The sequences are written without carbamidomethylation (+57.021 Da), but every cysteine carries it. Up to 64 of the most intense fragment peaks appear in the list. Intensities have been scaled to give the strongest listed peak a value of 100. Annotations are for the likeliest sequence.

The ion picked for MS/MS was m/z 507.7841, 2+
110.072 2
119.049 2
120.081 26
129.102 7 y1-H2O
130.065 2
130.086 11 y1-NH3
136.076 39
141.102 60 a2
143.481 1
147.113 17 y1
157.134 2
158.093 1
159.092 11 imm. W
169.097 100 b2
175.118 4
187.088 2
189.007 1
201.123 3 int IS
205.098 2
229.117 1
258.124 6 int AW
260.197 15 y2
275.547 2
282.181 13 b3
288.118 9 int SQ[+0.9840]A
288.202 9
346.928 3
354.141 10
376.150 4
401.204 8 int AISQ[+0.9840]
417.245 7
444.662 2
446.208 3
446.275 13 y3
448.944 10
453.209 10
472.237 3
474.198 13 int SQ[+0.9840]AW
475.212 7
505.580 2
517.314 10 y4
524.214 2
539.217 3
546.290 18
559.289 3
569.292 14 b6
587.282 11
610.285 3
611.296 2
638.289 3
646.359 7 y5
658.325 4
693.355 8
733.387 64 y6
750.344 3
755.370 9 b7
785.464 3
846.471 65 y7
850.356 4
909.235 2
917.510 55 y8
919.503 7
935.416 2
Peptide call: PAISQ[+0.9840]AWIK
Probability correct: 99%
PTMs: deamidation on Q5
Chemical formula: C48H75N11O13
Mass error: -0.9 ppm
Backbone bonds with an ion: 8 of 8
Protein's organism: Homo sapiens
Precursor neutral mass: 1013.554 Da

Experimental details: Organism(s): Homo sapiens. The fragmentation method was HCD.